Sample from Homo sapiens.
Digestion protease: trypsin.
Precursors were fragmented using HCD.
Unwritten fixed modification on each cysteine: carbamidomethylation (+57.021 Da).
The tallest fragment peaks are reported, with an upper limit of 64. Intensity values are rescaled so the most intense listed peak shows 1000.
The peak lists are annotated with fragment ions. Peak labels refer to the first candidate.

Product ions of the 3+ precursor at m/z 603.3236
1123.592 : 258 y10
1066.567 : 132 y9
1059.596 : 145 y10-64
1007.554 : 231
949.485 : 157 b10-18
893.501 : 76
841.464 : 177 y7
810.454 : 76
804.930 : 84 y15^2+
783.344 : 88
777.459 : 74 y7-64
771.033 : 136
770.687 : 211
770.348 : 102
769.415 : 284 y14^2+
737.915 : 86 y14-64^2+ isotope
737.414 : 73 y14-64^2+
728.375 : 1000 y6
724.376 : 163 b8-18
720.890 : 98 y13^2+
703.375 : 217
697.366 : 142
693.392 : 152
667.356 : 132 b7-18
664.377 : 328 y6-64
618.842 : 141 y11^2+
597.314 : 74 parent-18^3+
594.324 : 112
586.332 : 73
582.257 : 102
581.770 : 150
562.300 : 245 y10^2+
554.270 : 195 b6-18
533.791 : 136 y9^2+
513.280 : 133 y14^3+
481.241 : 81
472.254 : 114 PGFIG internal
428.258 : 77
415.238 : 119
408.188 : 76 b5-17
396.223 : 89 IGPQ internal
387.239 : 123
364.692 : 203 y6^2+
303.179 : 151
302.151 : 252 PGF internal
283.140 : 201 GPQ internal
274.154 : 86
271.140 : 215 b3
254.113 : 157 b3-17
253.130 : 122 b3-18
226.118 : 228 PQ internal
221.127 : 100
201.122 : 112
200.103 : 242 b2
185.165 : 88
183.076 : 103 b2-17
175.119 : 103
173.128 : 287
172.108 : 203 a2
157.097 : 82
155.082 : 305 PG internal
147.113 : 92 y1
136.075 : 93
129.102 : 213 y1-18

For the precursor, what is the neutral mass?
Using (m/z − 1.00728) × 3, the mass is 1806.949 Da.

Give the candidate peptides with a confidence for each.
QAAPGFIGPQLPSHM[Oxidation]IK
Estimated probability: 99%